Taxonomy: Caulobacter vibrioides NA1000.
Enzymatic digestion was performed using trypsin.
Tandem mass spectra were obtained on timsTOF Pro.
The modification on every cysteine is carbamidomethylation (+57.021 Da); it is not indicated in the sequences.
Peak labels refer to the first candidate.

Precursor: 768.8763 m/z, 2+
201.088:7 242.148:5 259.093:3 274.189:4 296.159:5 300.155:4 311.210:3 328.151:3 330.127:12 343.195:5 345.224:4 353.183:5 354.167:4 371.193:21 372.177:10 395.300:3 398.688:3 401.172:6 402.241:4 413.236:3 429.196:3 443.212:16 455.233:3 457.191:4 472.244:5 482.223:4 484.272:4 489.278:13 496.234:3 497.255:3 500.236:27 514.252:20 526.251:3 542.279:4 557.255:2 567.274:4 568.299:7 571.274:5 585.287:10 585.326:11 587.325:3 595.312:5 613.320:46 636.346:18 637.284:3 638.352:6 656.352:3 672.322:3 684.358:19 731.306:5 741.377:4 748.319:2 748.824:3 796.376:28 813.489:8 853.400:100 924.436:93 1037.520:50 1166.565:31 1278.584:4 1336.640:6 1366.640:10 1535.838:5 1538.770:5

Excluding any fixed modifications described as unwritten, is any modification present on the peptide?
No, there is none to report.

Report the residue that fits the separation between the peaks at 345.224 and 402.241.
The gap amounts to 57.017; the matching residue is glycine (G) at residue mass 57.021.

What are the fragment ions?
201.088 int AE, 242.148 b3, 259.093 int EE, 274.189 y2, 300.155 int VAE, 330.127 int AEE, 345.224 y3, 353.183 b4-H2O, 354.167 int EEL-H2O, 371.193 b4, 372.177 int EEL, 398.688 y7²⁺, 402.241 y4, 429.196 int VAEE, 443.212 int AEEL, 472.244 a5, 482.223 b5-H2O, 489.278 y5, 500.236 b5, 585.326 a6, 595.312 b6-H2O, 613.320 b6, 636.346 y6, 684.358 b7, 741.377 b8, 796.376 y7, 853.400 y8, 924.436 y9, 1037.520 y10, 1166.565 y11, 1278.584 y12-NH3, 1366.640 y13

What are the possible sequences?
#1 AVAEELAGCFSGAVR	99%